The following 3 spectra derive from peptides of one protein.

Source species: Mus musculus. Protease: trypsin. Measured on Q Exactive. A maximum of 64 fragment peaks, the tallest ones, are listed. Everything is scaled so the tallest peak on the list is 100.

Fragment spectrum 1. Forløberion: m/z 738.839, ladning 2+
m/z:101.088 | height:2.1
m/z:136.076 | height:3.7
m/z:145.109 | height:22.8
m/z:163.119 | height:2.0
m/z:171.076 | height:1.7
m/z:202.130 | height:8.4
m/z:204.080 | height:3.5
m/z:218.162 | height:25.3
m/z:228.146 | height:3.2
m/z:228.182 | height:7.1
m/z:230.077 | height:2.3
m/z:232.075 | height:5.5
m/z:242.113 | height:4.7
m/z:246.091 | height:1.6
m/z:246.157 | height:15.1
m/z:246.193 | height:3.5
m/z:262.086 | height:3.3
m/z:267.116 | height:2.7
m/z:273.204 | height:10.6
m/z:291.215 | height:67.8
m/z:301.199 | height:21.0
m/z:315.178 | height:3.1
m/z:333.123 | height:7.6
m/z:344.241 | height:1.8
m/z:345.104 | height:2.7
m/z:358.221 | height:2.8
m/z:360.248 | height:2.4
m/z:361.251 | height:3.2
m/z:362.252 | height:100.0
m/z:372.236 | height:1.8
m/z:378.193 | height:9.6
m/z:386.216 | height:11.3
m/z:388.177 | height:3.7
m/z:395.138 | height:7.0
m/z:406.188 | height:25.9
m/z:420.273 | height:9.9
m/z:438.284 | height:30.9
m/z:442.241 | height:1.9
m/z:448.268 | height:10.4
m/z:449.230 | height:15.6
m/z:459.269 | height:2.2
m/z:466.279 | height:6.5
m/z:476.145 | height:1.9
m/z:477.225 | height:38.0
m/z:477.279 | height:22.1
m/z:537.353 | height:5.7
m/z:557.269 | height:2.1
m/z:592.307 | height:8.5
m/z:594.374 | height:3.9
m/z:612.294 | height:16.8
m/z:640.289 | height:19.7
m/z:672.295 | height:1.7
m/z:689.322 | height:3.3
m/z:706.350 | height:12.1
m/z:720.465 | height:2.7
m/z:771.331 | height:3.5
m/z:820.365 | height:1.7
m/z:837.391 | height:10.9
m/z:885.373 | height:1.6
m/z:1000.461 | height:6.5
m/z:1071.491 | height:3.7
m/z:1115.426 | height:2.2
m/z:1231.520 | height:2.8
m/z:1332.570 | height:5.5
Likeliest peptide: (itraq4)-TC(cam)AYMNDDAK(itraq4) (confidence 0.99)
Fragment assignments: imm. Y = 136.08; cleaved tag = 145.11; internal-C(cam)A-28 = 204.08; a1 = 218.16; internal-ND = 230.08; internal-C(cam)A = 232.08; internal-MN = 246.09; b1 = 246.16; y1-18 = 273.20; y1 = 291.22; y2-18 = 344.24; internal-NDD = 345.10; y2 = 362.25; a2 = 378.19; b2-18 = 388.18; internal-C(cam)AY = 395.14; b2 = 406.19; a3 = 449.23; y3-18 = 459.27; internal-MNDD = 476.15; b3 = 477.23; y3 = 477.28; y4 = 592.31; a4 = 612.29; b4 = 640.29; y5-17 = 689.32; y5 = 706.35; b5 = 771.33; y6-17 = 820.37; y6 = 837.39; b6 = 885.37; y7 = 1000.46; y8 = 1071.49; b8 = 1115.43; y9 = 1231.52

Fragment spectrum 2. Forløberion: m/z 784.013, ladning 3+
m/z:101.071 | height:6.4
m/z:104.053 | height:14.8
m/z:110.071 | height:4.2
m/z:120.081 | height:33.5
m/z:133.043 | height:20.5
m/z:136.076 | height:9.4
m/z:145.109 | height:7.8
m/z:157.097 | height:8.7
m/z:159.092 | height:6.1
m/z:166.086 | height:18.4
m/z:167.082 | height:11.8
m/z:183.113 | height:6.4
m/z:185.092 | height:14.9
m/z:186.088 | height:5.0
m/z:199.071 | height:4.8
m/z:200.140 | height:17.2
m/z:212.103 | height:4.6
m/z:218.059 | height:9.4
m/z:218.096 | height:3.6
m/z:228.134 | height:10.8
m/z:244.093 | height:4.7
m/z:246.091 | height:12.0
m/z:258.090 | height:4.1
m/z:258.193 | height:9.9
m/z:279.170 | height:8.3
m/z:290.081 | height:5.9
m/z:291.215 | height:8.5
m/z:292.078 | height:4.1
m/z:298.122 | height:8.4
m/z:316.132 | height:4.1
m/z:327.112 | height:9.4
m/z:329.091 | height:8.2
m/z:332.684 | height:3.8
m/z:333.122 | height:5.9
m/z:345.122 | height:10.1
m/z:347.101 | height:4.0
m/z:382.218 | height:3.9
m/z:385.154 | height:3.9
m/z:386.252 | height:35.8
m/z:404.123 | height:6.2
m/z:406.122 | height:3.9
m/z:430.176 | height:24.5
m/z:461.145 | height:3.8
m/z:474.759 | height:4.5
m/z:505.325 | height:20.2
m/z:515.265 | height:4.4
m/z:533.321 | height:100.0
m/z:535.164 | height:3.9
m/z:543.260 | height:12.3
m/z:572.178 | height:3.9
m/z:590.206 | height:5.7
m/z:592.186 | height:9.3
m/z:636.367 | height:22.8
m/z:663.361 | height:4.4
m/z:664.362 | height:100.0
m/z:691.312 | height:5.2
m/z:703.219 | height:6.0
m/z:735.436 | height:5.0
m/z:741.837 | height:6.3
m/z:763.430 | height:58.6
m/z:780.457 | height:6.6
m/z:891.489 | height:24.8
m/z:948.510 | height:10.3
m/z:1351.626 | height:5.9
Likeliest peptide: (itraq4)-LQFMVQGC(cam)ENMC(cam)PSMNLF (confidence 0.99)
Fragment assignments: imm. Q = 101.07; imm. M = 104.05; imm. F = 120.08; imm. C(cam) = 133.04; cleaved tag = 145.11; internal-PS-28 = 157.10; y1 = 166.09; internal-PS-18 = 167.08; internal-PS = 185.09; internal-QG = 186.09; internal-VQ-28 = 200.14; internal-GC(cam) = 218.06; internal-NM-28 = 218.10; internal-VQ = 228.13; internal-EN = 244.09; internal-NM = 246.09; internal-C(cam)P = 258.09; b1 = 258.19; y2 = 279.17; internal-C(cam)E = 290.08; internal-MC(cam) = 292.08; internal-PSM-18 = 298.12; internal-PSM = 316.13; internal-C(cam)PS-18 = 327.11; internal-GC(cam)E-18 = 329.09; internal-SMN = 333.12; internal-C(cam)PS = 345.12; internal-GC(cam)E = 347.10; b2 = 386.25; internal-C(cam)EN = 404.12; internal-NMC(cam) = 406.12; internal-PSMN = 430.18; internal-GC(cam)EN = 461.15; a3 = 505.33; b3 = 533.32; internal-C(cam)ENM = 535.16; internal-PSMNL = 543.26; a4 = 636.37; b4 = 664.36; y6-17 = 691.31; a5 = 735.44; b5 = 763.43; b6 = 891.49; b7 = 948.51; b10 = 1351.63

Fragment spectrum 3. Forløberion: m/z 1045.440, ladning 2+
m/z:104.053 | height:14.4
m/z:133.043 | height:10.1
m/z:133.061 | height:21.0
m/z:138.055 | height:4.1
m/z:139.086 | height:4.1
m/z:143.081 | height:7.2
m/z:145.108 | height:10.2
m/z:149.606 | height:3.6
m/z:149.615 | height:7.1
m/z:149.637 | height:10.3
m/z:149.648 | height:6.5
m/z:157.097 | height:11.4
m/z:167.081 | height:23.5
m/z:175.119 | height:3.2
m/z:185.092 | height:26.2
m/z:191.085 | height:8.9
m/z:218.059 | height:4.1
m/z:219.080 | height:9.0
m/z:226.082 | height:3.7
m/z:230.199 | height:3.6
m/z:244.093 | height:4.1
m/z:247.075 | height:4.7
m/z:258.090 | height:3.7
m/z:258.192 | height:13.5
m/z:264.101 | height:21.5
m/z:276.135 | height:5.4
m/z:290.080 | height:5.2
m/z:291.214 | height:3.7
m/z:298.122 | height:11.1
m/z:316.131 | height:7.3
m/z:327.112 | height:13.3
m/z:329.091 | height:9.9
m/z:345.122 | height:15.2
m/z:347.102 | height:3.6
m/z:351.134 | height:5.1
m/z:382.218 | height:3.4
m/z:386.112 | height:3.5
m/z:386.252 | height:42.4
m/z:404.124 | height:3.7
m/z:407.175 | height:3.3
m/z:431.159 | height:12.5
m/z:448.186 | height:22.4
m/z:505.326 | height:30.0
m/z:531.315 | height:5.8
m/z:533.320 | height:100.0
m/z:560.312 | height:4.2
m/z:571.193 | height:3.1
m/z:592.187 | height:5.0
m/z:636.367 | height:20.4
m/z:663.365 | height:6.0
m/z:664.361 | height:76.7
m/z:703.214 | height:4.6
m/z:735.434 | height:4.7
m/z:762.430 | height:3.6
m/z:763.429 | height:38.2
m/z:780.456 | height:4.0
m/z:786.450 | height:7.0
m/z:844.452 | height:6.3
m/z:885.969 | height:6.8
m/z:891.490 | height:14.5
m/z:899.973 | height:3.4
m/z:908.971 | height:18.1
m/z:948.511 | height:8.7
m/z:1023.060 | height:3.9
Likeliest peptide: (itraq4)-LQFMVQGC(cam)ENMC(cam)PSMN (confidence 0.99)
Fragment assignments: imm. M = 104.05; imm. C(cam) = 133.04; y1 = 133.06; cleaved tag = 145.11; internal-PS-28 = 157.10; internal-PS-18 = 167.08; internal-PS = 185.09; internal-SM-28 = 191.09; internal-GC(cam) = 218.06; internal-SM = 219.08; internal-EN-18 = 226.08; a1 = 230.20; internal-EN = 244.09; y2-17 = 247.08; internal-C(cam)P = 258.09; b1 = 258.19; y2 = 264.10; internal-QF = 276.14; internal-C(cam)E = 290.08; internal-PSM-18 = 298.12; internal-PSM = 316.13; internal-C(cam)PS-18 = 327.11; internal-GC(cam)E-18 = 329.09; internal-C(cam)PS = 345.12; internal-GC(cam)E = 347.10; y3 = 351.13; internal-C(cam)EN-18 = 386.11; b2 = 386.25; internal-C(cam)EN = 404.12; internal-QFM = 407.18; y4-17 = 431.16; y4 = 448.19; a3 = 505.33; b3 = 533.32; a4 = 636.37; b4 = 664.36; a5 = 735.43; b5 = 763.43; b6 = 891.49; b7 = 948.51

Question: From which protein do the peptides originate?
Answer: Acrosomal protein SP-10 (Acrv1, P50289).

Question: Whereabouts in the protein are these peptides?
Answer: TCAYMNDDAK (188-197), LQFMVQGCENMCPSMN (224-239), LQFMVQGCENMCPSMNLF (224-241).

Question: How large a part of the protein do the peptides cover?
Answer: The sequence coverage is 28 of 261 residues, equal to 11%.